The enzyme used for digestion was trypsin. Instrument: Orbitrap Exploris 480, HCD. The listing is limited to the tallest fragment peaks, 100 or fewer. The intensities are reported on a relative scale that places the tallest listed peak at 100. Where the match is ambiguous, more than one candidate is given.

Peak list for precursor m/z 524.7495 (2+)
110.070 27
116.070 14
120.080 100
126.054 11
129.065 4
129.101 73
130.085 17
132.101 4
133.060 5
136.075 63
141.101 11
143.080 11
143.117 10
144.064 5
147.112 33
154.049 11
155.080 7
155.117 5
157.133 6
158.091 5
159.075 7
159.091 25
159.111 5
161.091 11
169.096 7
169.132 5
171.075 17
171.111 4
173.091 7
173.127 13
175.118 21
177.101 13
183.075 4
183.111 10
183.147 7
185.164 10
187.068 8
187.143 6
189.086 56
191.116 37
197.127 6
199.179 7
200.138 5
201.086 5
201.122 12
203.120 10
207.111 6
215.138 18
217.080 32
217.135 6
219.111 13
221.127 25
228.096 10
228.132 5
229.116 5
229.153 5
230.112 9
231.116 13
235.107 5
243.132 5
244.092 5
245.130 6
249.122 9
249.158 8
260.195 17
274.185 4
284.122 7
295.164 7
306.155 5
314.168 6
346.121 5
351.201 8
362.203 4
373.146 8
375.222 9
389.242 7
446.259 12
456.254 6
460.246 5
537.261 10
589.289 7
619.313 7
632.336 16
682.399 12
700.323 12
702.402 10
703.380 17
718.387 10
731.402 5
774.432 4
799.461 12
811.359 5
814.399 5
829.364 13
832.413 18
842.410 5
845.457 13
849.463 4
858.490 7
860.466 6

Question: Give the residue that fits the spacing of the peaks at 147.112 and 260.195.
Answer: The gap is 113.083, which matches leucine or isoleucine (L/I), residue mass 113.084.

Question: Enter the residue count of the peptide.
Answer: It has 9 residues.

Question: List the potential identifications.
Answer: SEEAWADLK (firm)

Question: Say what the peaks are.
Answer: 129.101 y1-H2O, 189.086 a2, 147.112 y1, 217.080 b2, 159.091 Imm-W, 832.413 y7, 260.195 y2, 130.085 y1-NH3, 632.336 y5, 446.259 y4, 375.222 y3, 373.146 internal WAD, 814.399 y7-H2O, 346.121 b3

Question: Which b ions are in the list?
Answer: b2 and b3.